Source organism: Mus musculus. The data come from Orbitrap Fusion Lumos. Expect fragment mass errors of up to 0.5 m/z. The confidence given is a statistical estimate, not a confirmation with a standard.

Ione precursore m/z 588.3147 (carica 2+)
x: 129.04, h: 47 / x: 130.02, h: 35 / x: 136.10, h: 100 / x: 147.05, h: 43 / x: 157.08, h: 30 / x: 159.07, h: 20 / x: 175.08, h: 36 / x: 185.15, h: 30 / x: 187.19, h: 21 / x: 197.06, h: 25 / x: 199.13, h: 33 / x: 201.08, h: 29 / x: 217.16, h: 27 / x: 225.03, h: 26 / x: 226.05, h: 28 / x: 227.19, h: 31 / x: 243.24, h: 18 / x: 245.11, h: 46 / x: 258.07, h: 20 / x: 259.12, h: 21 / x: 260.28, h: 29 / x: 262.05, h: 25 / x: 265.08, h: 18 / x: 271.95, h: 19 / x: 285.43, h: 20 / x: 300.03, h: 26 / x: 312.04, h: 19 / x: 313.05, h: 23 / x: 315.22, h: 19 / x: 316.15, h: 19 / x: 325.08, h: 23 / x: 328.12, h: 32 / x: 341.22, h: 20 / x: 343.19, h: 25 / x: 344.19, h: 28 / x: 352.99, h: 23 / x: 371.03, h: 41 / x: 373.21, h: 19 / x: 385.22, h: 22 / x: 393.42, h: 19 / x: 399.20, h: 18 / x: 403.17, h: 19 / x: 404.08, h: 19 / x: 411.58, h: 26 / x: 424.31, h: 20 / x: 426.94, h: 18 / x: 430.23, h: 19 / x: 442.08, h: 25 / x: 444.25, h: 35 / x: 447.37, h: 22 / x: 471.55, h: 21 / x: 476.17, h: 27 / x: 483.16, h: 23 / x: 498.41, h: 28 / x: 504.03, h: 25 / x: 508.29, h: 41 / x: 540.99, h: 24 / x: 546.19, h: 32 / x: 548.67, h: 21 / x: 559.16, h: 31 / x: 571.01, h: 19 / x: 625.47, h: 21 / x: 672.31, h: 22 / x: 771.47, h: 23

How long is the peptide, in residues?
Number of residues: 11.

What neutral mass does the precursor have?
The expression (m/z − 1.00728) × 2 evaluates to 1174.615 Da.

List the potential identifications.
CGPM[+15.9949]VLDALIK (confident)

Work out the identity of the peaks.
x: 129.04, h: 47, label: y(1)-H2O / x: 130.02, h: 35, label: ? / x: 136.10, h: 100, label: ? / x: 147.05, h: 43, label: y(1) / x: 157.08, h: 30, label: ? / x: 159.07, h: 20, label: ? / x: 175.08, h: 36, label: ? / x: 185.15, h: 30, label: ? / x: 187.19, h: 21, label: ? / x: 197.06, h: 25, label: ? / x: 199.13, h: 33, label: ? / x: 201.08, h: 29, label: ? / x: 217.16, h: 27, label: ? / x: 225.03, h: 26, label: ? / x: 226.05, h: 28, label: ? / x: 227.19, h: 31, label: ? / x: 243.24, h: 18, label: ? / x: 245.11, h: 46, label: ? / x: 258.07, h: 20, label: b(3) / x: 259.12, h: 21, label: ? / x: 260.28, h: 29, label: y(2) / x: 262.05, h: 25, label: ? / x: 265.08, h: 18, label: ? / x: 271.95, h: 19, label: ? / x: 285.43, h: 20, label: ? / x: 300.03, h: 26, label: ? / x: 312.04, h: 19, label: ? / x: 313.05, h: 23, label: ? / x: 315.22, h: 19, label: ? / x: 316.15, h: 19, label: ? / x: 325.08, h: 23, label: ? / x: 328.12, h: 32, label: ? / x: 341.22, h: 20, label: ? / x: 343.19, h: 25, label: ? / x: 344.19, h: 28, label: ? / x: 352.99, h: 23, label: ? / x: 371.03, h: 41, label: ? / x: 373.21, h: 19, label: y(3) / x: 385.22, h: 22, label: ? / x: 393.42, h: 19, label: ? / x: 399.20, h: 18, label: ? / x: 403.17, h: 19, label: ? / x: 404.08, h: 19, label: ? / x: 411.58, h: 26, label: ? / x: 424.31, h: 20, label: ? / x: 426.94, h: 18, label: ? / x: 430.23, h: 19, label: ? / x: 442.08, h: 25, label: ? / x: 444.25, h: 35, label: y(4) / x: 447.37, h: 22, label: ? / x: 471.55, h: 21, label: ? / x: 476.17, h: 27, label: ? / x: 483.16, h: 23, label: ? / x: 498.41, h: 28, label: ? / x: 504.03, h: 25, label: b(5) / x: 508.29, h: 41, label: y(9)^2 / x: 540.99, h: 24, label: ? / x: 546.19, h: 32, label: ? / x: 548.67, h: 21, label: ? / x: 559.16, h: 31, label: y(5) / x: 571.01, h: 19, label: ? / x: 625.47, h: 21, label: ? / x: 672.31, h: 22, label: y(6) / x: 771.47, h: 23, label: y(7)